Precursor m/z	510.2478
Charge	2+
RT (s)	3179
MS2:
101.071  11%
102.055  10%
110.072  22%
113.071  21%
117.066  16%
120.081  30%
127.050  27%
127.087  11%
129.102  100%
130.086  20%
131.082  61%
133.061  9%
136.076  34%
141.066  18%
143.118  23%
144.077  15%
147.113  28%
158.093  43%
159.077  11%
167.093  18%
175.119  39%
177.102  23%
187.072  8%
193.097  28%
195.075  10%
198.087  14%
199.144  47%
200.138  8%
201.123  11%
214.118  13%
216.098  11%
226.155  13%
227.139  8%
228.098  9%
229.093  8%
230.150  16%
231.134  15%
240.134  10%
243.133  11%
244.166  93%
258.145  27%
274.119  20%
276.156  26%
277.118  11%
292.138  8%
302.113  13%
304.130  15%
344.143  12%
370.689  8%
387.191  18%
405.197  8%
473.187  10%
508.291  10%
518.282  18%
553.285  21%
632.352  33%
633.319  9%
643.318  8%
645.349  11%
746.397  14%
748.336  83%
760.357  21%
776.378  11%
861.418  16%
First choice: [Carbamidomethyl]-TIDDLEEK
Match probability: 90%
PTMs: carbamidomethylation on the N-terminus
Formula: C42H70N10O19
Calculated monoisotopic mass: 1018.4819 Da
Error: -0.8 ppm
Explained intensity: 40%
Bond coverage: 7 of 7
From protein: Tropomyosin alpha-4 chain (TPM4, P67936)
Protein positions: 216-223
Identified fragments:
147.113  y1
276.156  y2
405.197  y3
518.282  y4
748.336  y6
861.418  y7
159.077  b1
387.191  b3
129.102  y1-H2O
130.086  y1-NH3
258.145  y2-H2O
131.082  a1
244.166  a2
344.143  internal IDD
473.187  internal DDLE
102.055  Imm-E

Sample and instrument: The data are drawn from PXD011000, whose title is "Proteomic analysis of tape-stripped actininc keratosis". The specimen is from Homo sapiens. The protease here was trypsin. For these measurements the instrument was Q Exactive and fragmentation was done by HCD.